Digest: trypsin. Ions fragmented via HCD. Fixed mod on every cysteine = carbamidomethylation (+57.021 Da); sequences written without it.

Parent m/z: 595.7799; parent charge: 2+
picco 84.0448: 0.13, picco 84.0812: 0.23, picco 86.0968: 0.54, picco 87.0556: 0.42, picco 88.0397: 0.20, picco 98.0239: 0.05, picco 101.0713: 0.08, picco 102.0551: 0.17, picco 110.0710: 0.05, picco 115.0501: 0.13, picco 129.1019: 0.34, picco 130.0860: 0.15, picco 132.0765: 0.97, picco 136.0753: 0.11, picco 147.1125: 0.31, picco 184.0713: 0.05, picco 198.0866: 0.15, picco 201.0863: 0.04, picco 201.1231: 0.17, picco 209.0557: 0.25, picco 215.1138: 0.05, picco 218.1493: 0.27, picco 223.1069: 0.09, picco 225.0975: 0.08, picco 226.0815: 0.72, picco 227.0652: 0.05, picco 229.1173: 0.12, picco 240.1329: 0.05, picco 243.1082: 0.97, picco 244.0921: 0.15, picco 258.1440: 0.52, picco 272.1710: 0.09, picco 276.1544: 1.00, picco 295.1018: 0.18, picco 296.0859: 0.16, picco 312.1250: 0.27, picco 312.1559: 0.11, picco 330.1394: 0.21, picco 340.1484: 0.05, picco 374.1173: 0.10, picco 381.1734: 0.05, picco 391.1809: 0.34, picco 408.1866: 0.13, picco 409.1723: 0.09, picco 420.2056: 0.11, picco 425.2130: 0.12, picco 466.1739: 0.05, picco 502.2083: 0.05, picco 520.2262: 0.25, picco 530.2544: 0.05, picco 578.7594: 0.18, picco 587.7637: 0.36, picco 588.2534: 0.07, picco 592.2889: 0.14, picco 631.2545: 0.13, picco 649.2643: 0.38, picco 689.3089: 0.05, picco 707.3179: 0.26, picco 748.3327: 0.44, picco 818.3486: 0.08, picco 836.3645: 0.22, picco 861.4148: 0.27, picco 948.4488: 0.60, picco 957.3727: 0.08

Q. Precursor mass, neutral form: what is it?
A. (m/z − 1.00728) × 2 = 1189.545 Da.

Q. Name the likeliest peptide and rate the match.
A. NQSLVEEN[Deamidated]EK - 0.99

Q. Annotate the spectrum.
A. 84.0448 is immonium E-H2O | 84.0812 is immonium K-NH3 | 86.0968 is immonium L/I | 87.0556 is a1 | 101.0713 is immonium Q | 102.0551 is immonium E | 129.1019 is y1-H2O | 130.0860 is y1-NH3 | 147.1125 is y1 | 201.1231 is int. SL | 215.1138 is a2 | 225.0975 is b2-H2O | 226.0815 is b2-NH3 | 229.1173 is int. VE | 243.1082 is b2 | 258.1440 is y2-H2O | 276.1544 is y2 | 330.1394 is b3 | 374.1173 is int. EEN[Deamidated] | 391.1809 is y3 | 425.2130 is b4-H2O | 502.2083 is y4-H2O | 520.2262 is y4 | 631.2545 is y5-H2O | 649.2643 is y5 | 748.3327 is y6 | 861.4148 is y7 | 948.4488 is y8
Probable second peptide in the scan: QDIEDTASDAK (2+, m/z 596.77): 218.1493 is y2 | 244.0921 is b2 | 420.2056 is y4 | 592.2889 is y6 | 707.3179 is y7 | 836.3645 is y8